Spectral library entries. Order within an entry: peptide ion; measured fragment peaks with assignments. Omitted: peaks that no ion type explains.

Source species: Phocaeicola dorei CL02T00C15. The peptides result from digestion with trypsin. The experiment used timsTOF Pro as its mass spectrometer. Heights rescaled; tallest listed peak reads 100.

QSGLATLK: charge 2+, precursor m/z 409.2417
361.246 28 y3+
400.239 22 precursor-H2O++
414.270 25 y4-H2O+
432.283 100 y4+
439.229 18 b5-H2O+
545.368 36 y5+
602.384 60 y6+
689.417 33 y7+
Assignment confidence: 99%

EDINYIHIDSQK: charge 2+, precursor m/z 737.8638
358.158 27 b3+
362.205 25 y3+
454.192 24 b4-H2O+
477.230 19 y4+
502.261 29 y8++
590.312 22 y5+
635.271 50 b5+
710.342 18 y6-NH3+
720.352 44 a6+
727.375 100 y6+
728.856 73 precursor-H2O++
729.363 94 precursor-NH3++
730.355 38 b6-H2O+
748.345 24 b6+
840.450 55 y7+
1003.514 26 y8+
Assignment confidence: 99%

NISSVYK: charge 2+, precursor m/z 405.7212
200.138 3 a2+
298.144 6 b3-NH3+
310.176 30 y2+
496.272 15 y4+
565.290 4 y5-H2O+
583.309 100 y5+
696.391 13 y6+
Assignment confidence: 98%